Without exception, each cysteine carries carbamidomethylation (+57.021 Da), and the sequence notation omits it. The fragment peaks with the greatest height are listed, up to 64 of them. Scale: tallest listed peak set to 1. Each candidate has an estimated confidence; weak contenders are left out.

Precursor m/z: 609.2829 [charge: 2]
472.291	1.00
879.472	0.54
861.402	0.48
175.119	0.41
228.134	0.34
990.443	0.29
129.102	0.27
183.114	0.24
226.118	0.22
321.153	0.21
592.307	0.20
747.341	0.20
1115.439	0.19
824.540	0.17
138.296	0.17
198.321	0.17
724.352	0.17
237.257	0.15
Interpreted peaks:
- y1, 175.119
- y4, 472.291
- y6, 747.341
- y7, 861.402
- y8, 990.443
- b2, 228.134
Suggested sequence: LNENCDPTVR
Match confidence: very high, 99%
Mods: only the fixed ones | Molecular formula: C48H80N16O19S | Calculated monoisotopic mass: 1216.5506 Da | Precursor mass error: +0.5 ppm | Intensity explained: 50% | Backbone bonds with an ion: 5 of 9 | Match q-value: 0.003 | Taxon: Escherichia coli | Precursor neutral mass: 1216.551 Da | Specificity: one end was not made by the enzyme

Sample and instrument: The study covers Escherichia coli and Saccharomyces cerevisiae. Sample details: material: recombinant Trx-Pol32 RBM (aa 248-264) fusion protein expressed in E. coli; treatment: in vitro kinase reaction with TAP-tagged Cdc7. The protease here was trypsin. The measurements used Orbitrap Exploris 480 as the mass spectrometer and HCD for fragmentation.